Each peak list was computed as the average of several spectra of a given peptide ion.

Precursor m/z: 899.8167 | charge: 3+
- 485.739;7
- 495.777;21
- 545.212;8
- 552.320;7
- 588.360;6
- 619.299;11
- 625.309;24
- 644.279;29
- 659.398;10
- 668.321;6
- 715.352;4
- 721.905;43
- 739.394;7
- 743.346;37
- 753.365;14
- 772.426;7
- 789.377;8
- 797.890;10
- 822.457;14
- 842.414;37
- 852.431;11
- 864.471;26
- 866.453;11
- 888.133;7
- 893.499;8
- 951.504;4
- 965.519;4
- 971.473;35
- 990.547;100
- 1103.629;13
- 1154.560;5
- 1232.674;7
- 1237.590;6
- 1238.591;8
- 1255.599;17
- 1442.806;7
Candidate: PMGQMVVVGAPSTPLELPAYAIITGGK [secure]
Matched intensity: 77%
Fragment assignments:
- 485.739;7 = ?
- 495.777;21 = y10++
- 545.212;8 = b5
- 552.320;7 = y11++
- 588.360;6 = y6
- 619.299;11 = ?
- 625.309;24 = PSTPLE internal
- 644.279;29 = b6
- 659.398;10 = y7
- 668.321;6 = ?
- 715.352;4 = a7
- 721.905;43 = y14++
- 739.394;7 = ?
- 743.346;37 = b7
- 753.365;14 = ?
- 772.426;7 = y15++
- 789.377;8 = ?
- 797.890;10 = ?
- 822.457;14 = y8
- 842.414;37 = b8
- 852.431;11 = ?
- 864.471;26 = y17++
- 866.453;11 = ?
- 888.133;7 = ?
- 893.499;8 = y9
- 951.504;4 = ?
- 965.519;4 = ?
- 971.473;35 = ?
- 990.547;100 = y10
- 1103.629;13 = y11
- 1154.560;5 = b12
- 1232.674;7 = y12
- 1237.590;6 = b13-H2O
- 1238.591;8 = b13-H2O iso1
- 1255.599;17 = b13
- 1442.806;7 = y14

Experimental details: The analysed material came from Zea mays. Fragmentation | CID.